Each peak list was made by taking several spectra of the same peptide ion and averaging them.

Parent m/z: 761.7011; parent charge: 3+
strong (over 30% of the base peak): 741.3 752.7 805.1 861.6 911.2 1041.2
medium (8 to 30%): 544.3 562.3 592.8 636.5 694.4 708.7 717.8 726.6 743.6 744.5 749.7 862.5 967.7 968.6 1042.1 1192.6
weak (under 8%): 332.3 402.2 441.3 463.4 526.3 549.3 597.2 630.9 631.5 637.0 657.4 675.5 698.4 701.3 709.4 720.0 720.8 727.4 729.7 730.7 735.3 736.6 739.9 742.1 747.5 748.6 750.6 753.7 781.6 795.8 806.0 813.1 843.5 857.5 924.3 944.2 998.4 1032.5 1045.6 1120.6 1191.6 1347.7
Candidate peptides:
1. TTFLVISSYSSESNPATDAHR (0.99)
Chemical formula: C98H151N27O36; Share of listed intensity explained: 51%; Backbone bonds with an ion: 10 of 20; From protein: GTP-binding protein gtr1 (gtr1, O74824); Order not shown by the fragments: E12-S13, N14-R21
Peak identities: y8^2 441.3, b4 463.4, b5-18 544.3, y10^2 549.3, b5 562.3, y11^2 592.8, y12^2 636.5, b6-18 657.4, b6 675.5, y19^3 694.4, y13^2 717.8, y15^2 805.1, y16^2 861.6, y17^2 911.2, y18^2 967.7, y19^2 1041.2

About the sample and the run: Taxon: Schizosaccharomyces pombe. How were the ions fragmented? By CID. Fragment tolerance: 0.5 m/z.